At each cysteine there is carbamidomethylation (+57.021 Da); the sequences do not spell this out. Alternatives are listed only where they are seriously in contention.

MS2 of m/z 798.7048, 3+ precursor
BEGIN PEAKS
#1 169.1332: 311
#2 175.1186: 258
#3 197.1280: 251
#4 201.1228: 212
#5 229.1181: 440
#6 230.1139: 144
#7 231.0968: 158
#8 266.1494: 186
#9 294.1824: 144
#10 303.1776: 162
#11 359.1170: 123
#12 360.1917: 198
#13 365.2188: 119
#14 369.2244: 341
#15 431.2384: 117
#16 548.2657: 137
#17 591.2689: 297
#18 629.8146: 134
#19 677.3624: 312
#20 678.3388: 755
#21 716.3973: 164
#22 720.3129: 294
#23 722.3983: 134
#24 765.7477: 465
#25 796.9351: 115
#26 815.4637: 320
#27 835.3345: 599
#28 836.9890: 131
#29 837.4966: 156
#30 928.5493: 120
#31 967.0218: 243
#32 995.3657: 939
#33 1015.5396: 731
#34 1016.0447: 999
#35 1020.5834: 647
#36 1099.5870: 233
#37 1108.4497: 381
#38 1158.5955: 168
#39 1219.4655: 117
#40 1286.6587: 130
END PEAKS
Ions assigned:
175.1186,y1
303.1776,y3
431.2384,y4
591.2689,y5
720.3129,y6
835.3345,y7
995.3657,y8
1108.4497,y9
229.1181,b2
716.3973,b6
815.4637,b7
928.5493,b8
1158.5955,b10
1286.6587,b11
201.1228,a2
359.1170,int DDQ
360.1917,int PYV
Top candidate: VEVKPYVLDDQLCDECQGAR
Probability correct: 99%
Other candidates: none in contention
Molecular formula: C100H160N28O36S2
Monoisotopic mass: 2393.0991 Da
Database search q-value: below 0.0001
Stretches of unproven order: V1-E2, V3-Y6, G18-A19

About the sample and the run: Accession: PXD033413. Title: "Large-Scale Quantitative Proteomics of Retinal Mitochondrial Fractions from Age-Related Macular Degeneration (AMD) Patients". The sample material stems from Homo sapiens. Sample details: material: retinal pigment epithelium, organelle-enriched fraction; clinical group: early AMD (Minnesota Grading System stage 2). The proteins underwent trypsin digestion. Tandem mass spectra were obtained on Orbitrap Fusion Lumos.